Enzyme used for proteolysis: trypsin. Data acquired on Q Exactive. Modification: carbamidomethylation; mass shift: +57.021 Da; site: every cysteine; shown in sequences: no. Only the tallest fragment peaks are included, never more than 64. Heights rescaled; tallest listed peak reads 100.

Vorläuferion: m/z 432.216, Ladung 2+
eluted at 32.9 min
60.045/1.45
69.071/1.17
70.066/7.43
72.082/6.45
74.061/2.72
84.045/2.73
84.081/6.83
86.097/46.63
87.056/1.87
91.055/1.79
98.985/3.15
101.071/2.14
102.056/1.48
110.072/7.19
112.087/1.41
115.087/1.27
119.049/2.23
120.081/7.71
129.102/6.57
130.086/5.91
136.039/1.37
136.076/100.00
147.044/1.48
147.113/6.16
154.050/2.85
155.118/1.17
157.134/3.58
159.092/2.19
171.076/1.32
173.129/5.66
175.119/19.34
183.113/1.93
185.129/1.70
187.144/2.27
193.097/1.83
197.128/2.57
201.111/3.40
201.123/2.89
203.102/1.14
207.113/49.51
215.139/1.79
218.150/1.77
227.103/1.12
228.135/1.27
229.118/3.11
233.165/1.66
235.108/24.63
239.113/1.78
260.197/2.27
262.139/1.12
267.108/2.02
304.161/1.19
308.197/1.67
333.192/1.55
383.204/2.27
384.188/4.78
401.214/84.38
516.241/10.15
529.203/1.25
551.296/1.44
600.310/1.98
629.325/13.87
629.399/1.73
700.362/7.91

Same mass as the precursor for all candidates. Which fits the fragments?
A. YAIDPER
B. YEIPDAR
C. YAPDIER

A (YAIDPER). Matched b and y ions per candidate: 7 for A, 2 for B and 5 for C.

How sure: 0.99
Ions assigned:
- imm(P), 70.07
- imm(E-H2O), 84.05
- imm(L/I), 86.10
- imm(E), 102.06
- imm(R-NH3), 112.09
- imm(Y), 136.08
- int. AI-CO, 157.13
- y(1), 175.12
- int. AI, 185.13
- int. ID-CO, 201.12
- a(2), 207.11
- int. PE, 227.10
- int. ID, 229.12
- b(2), 235.11
- y(2), 304.16
- y(3)-H2O, 383.20
- y(3)-NH3, 384.19
- y(3), 401.21
- y(4), 516.24
- y(5), 629.33
- y(6), 700.36